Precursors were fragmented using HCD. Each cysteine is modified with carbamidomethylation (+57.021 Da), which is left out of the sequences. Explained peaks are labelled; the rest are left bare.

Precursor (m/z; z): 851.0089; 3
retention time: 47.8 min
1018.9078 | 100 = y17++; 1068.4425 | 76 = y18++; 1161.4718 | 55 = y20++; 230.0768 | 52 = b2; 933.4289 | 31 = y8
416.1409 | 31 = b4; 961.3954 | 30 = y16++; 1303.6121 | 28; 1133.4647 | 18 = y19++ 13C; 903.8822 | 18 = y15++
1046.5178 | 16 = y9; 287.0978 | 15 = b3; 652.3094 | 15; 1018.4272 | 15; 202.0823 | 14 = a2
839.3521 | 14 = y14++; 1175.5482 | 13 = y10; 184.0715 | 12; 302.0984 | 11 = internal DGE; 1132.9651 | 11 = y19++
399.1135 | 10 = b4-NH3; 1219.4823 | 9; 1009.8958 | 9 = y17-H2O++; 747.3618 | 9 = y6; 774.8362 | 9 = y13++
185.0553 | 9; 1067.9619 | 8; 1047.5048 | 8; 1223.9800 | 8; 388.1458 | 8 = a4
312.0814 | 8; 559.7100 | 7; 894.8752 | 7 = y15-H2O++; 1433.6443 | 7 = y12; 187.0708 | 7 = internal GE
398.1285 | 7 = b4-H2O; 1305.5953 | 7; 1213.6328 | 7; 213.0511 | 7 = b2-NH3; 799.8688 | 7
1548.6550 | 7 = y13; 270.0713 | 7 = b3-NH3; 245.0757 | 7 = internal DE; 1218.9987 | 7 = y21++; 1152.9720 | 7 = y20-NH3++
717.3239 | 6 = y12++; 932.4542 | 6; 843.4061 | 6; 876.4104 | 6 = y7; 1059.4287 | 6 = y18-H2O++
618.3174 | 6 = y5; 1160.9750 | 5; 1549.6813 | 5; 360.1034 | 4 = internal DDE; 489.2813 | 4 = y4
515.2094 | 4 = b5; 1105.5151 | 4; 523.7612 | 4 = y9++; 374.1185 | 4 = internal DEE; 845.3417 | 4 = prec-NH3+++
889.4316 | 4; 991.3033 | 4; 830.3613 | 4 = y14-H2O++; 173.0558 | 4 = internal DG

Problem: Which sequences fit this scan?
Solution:
1. NDGEVDDEEDEEELGEEERGQ(+0.98)K: confident, 99%

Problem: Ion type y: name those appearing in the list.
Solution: y4, y5, y6, y7, y8, y9, y10, y12, y13, y14, y15, y16, y17, y18, y19, y20 and y21.

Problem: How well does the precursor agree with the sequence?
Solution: The calculated value is m/z 851.0073, and the resulting error is +1.9 ppm.